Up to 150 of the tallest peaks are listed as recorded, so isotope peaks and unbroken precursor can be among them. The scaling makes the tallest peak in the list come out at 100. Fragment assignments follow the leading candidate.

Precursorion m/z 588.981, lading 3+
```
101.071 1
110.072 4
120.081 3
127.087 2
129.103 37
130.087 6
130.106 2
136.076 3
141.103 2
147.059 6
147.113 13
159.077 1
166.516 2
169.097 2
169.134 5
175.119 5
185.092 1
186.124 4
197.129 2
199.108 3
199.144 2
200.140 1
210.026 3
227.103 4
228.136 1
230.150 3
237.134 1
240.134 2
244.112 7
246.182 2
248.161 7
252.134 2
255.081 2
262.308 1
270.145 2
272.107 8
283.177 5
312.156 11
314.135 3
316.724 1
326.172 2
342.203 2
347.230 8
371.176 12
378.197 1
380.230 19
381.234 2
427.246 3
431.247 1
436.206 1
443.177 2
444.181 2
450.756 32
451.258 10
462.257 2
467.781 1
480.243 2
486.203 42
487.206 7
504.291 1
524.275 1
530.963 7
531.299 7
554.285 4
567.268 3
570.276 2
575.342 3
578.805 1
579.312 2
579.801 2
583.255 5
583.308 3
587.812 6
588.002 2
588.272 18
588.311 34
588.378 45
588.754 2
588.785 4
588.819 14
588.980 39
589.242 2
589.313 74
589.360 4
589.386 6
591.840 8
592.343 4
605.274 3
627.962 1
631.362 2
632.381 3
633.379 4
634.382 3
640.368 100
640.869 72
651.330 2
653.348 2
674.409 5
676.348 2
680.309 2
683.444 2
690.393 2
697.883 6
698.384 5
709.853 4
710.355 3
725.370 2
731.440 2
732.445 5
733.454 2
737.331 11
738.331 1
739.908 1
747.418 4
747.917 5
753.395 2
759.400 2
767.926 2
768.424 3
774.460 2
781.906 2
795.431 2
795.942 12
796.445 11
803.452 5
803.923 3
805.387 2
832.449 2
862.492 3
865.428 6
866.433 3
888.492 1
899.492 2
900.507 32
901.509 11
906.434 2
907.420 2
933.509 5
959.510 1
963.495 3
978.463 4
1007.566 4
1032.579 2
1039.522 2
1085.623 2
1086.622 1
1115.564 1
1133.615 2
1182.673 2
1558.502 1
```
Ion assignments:
| m/z | ion |
|---|---|
| 147.11 | y1 |
| 248.16 | y2 |
| 347.23 | y3 |
| 462.26 | y4 |
| 575.34 | y5 |
| 674.41 | y6 |
| 803.45 | y7 |
| 900.51 | y8 |
| 450.76 | y8 2+ |
| 1085.62 | y10 |
| 1182.67 | y11 |
| 591.84 | y11 2+ |
| 640.37 | y12 2+ |
| 697.88 | y13 2+ |
| 747.42 | y14 2+ |
| 795.94 | y15 2+ |
| 530.96 | y15 3+ |
| 272.11 | b2 |
| 371.18 | b3 |
| 486.20 | b4 |
| 583.26 | b5 |
| 680.31 | b6 |
| 737.33 | b7 |
| 865.43 | b8 |
| 709.85 | b13 2+ |
| 129.10 | y1-H2O |
| 130.09 | y1-NH3 |
| 230.15 | y2-H2O |
| 631.36 | y12-H2O 2+ |
| 147.06 | a1 |
| 244.11 | a2 |
| 583.31 | p-NH3 3+ |
| 588.98 | p 3+ |
| 169.13 | int(PV-CO) |
| 186.12 | int(GK) |
| 197.13 | int(PV) |
| 199.11 | int(PE-CO) |
| 227.10 | int(PE) |
| 252.13 | int(PPG) |
| 283.18 | int(PGK) |
| 312.16 | int(PVD) |
| 326.17 | int(PEV) |
| 342.20 | int(EVI) |
| 380.23 | int(PPGK) |
| 554.29 | int(PEVID) |
| 653.35 | int(PEVIDV) |
| 130.11 | y1-H2O 13C |
| 381.23 | int(PPGK) 13C |
| 451.26 | y8 2+ 13C |
| 487.21 | b4 13C |
| 531.30 | y15 3+ 13C |
| 589.31 | p 3+ 13C |
| 592.34 | y11 2+ 13C |
| 640.87 | y12 2+ 13C |
| 698.38 | y13 2+ 13C |
| 710.36 | b13 2+ 13C |
| 738.33 | b7 13C |
| 747.92 | y14 2+ 13C |
| 796.45 | y15 2+ 13C |
| 866.43 | b8 13C |
| 901.51 | y8 13C |
| 1086.62 | y10 13C |
Top hit: [Carbamyl]-MPVDPPGKPEVIDVTK
Estimated confidence: confident
Lower-ranked matches: none in contention
PTMs: carbamylation on the N-terminus; Molecular formula: C78H129N19O25S; Monoisotopic mass: 1763.9128 Da; Cleavages seen: 15 of 15; From protein: Titin (TTN, Q8WZ42); Organism: Homo sapiens

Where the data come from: The specimen is from Homo sapiens. The sample: clinical group: histologically normal; time: adult; material: heart; extract: SDS-PAGE gel protein fractionation; method: gel fractionation, LTQ Orbitrap Velos; fraction: 06. Protein digestion was performed with trypsin. Fragmentation was carried out by HCD.